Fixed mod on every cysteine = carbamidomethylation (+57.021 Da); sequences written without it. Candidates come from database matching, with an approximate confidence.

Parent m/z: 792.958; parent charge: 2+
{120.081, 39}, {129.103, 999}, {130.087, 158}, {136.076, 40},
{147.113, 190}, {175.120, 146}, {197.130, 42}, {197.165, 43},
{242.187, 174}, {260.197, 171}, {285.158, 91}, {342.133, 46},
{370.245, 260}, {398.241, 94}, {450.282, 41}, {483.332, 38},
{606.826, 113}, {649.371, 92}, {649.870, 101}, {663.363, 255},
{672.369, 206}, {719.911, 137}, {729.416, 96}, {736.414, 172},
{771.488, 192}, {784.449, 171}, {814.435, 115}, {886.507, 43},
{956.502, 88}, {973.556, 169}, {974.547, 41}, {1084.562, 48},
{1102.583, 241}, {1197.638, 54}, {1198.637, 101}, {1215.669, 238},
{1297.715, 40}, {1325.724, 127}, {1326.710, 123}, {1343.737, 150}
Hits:
- IKQIESDRQNLLK | 99%
Formula: C68H121N21O22
Monoisotopic mass: 1583.8995 Da
Matched intensity: 83%
Cleavages seen: 10 of 12
Protein: Borealin (CDCA8, Q53HL2)
Position in protein: 36-48
Interpreted peaks:
y1	147.11
y2	260.20
y6	771.49
y7	886.51
y8	973.56
y9	1102.58
y10	1215.67
y11	1343.74
y11++	672.37
y12++	736.41
b2	242.19
b3	370.25
b4	483.33
b7	814.44
b10++	606.83
b11	1325.72
b11++	663.36
b12++	719.91
y1-H2O	129.10
y1-NH3	130.09
y8-NH3	956.50
y9-H2O	1084.56
y10-H2O	1197.64
y10-NH3	1198.64
y11-NH3	1326.71
prec-NH3++	784.45

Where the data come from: Taxonomy: Homo sapiens. Conditions of this sample: material: cell line; strain: PEO1. The proteins were cleaved with trypsin. Fragmentation was done with HCD.